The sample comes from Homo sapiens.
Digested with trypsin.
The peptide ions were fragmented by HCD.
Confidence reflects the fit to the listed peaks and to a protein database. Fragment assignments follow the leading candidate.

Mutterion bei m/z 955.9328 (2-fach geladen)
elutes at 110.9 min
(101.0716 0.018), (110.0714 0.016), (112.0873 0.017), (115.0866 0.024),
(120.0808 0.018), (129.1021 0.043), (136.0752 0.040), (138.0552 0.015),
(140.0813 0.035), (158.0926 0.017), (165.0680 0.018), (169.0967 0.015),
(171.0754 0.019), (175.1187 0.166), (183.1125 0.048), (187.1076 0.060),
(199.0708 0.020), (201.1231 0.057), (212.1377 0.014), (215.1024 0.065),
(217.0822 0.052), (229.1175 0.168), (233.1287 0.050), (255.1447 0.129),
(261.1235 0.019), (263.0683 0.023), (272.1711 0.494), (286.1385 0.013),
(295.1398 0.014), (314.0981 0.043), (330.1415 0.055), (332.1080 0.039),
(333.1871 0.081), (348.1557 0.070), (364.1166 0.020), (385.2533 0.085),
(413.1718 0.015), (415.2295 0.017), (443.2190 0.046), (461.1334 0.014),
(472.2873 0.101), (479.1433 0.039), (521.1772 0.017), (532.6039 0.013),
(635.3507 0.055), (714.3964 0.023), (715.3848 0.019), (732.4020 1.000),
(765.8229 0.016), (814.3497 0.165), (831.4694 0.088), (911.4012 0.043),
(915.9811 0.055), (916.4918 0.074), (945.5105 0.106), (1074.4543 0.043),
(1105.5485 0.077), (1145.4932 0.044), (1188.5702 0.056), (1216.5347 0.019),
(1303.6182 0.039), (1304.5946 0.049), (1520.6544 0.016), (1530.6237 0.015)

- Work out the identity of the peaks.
  175.1187 (y1 +R), 272.1711 (y2 +P), 385.2533 (y3 +I), 472.2873 (y4 +S), 635.3507 (y5 +Y), 732.4020 (y6 +P), 831.4694 (y7 +V), 945.5105 (y8 +N), 1105.5485 (y9 +C(+57.02)), 229.1175 (b2 +LD), 158.0926 (y1-NH3), 255.1447 (y2-NH3), 714.3964 (y6-H2O), 201.1231 (a2), 187.1076 (internal-DV-CO), 199.0708 (internal-DT-H2O), 215.1024 (internal-DV), 217.0822 (internal-DT), 233.1287 (internal-PY-CO), 261.1235 (internal-PY), 263.0683 (internal-DM(+15.99)), 314.0981 (internal-DTD-H2O), 330.1415 (internal-PYS-H2O), 332.1080 (internal-DTD), 348.1557 (internal-PYS), 364.1166 (internal-TDM(+15.99)), 479.1433 (internal-DTDM(+15.99)), 112.0873 (immonium R-NH3), 136.0752 (immonium Y)

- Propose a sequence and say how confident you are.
  LDVDTDM(+15.99)C(+57.02)NVPYSIPR
Conf.: secure, 99%
Other contenders: none

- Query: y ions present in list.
  y1, y2, y3, y4, y5, y6, y7, y8 and y9.

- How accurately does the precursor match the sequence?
  The error is -2.1 ppm, given a calculated m/z of 955.9348.

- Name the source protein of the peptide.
  Hedgehog-interacting protein (HHIP, Q96QV1), residues 395 to 410.

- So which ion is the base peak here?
  The peak at m/z 732.4020 belongs to y6, i.e. the last 6 residues (PYSIPR), charge 1+.